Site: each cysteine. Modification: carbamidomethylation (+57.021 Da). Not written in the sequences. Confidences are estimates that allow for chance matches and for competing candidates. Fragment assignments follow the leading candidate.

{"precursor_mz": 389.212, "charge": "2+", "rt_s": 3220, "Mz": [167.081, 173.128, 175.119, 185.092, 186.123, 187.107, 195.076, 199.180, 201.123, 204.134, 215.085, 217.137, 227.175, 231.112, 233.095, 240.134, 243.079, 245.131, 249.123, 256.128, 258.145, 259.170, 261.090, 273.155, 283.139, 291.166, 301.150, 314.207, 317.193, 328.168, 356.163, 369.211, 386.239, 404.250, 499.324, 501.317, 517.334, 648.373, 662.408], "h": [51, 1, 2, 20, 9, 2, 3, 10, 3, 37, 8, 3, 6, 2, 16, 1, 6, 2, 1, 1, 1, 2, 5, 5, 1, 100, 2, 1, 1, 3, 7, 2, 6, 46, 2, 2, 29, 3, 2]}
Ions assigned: 204.134 is y2; 291.166 is y3; 404.250 is y4; 517.334 is y5; 259.170 is y5 2+; 648.373 is y6; 261.090 is b2; 186.123 is y2-H2O; 187.107 is y2-NH3; 273.155 is y3-H2O; 386.239 is y4-H2O; 499.324 is y5-H2O; 243.079 is b2-H2O; 356.163 is b3-H2O; 233.095 is a2; 173.128 is internal LS-CO; 199.180 is internal LL-CO; 201.123 is internal LS; 217.137 is internal ML-CO; 227.175 is internal LL; 240.134 is internal LSG-H2O; 245.131 is internal ML; 258.145 is internal LSG; 314.207 is internal LLS
Candidate sequences:
* EMLLSGK - 99%
Chemical formula: C33H60N8O11S | Explained intensity: 75% | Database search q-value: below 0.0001 | Organism: Ruegeria pomeroyi | Residues whose order the peaks leave open: G6-K7

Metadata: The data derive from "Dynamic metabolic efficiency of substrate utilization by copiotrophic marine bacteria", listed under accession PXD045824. The study's record names Alteromonas macleodii and Ruegeria pomeroyi DSS-3. Experimental condition: strain: DSS-3; material: cells; medium: acetate. Enzymatic digestion was performed using trypsin. Instrument = Orbitrap Fusion.